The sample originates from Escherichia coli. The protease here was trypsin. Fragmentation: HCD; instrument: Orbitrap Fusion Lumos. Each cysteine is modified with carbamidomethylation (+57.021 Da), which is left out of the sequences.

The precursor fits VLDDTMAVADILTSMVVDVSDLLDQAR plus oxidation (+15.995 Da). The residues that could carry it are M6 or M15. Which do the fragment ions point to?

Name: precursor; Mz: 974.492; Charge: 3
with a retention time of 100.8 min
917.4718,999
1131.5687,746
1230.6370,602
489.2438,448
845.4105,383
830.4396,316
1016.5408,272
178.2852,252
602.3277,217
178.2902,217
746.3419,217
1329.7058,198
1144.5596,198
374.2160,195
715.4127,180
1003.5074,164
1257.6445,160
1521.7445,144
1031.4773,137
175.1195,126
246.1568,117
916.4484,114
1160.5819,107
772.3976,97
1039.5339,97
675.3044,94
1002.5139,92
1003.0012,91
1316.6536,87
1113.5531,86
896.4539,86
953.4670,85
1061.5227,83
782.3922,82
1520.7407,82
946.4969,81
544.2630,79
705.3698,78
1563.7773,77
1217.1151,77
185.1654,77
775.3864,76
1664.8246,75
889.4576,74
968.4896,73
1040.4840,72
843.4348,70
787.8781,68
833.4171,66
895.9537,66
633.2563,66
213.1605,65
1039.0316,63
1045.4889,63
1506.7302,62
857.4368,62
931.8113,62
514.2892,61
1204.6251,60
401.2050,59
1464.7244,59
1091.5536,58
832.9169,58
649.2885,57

The position is M15, as in VLDDTMAVADILTSM(ox)VVDVSDLLDQAR. b7+ at 746.3419, b8+ at 845.4105 and b11+ at 1144.5596 can be explained by M15 but not by M6.

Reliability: confident
Matched peaks:
m/z 175.12: y1+
m/z 185.17: a2+
m/z 213.16: b2+
m/z 246.16: y2+
m/z 374.22: y3+
m/z 401.21: VDVS internal
m/z 489.24: y4+
m/z 544.26: b5+
m/z 602.33: y5+
m/z 675.30: b6+
m/z 715.41: y6+
m/z 746.34: b7+
m/z 782.39: y14++
m/z 830.44: y7+
m/z 832.92: y15++
m/z 833.42: y15++ iso1
m/z 845.41: b8+
m/z 889.46: y16++
m/z 916.45: b9+
m/z 917.47: y8+
m/z 968.49: parent-H2O+++
m/z 1003.51: y18++
m/z 1016.54: y9+
m/z 1031.48: b10+
m/z 1039.03: y19++
m/z 1039.53: y19++ iso1
m/z 1113.55: y10-H2O+
m/z 1131.57: y10+
m/z 1144.56: b11+
m/z 1230.64: y11+
m/z 1257.64: b12+
m/z 1329.71: y12+
m/z 1563.78: y14+
m/z 1664.82: y15+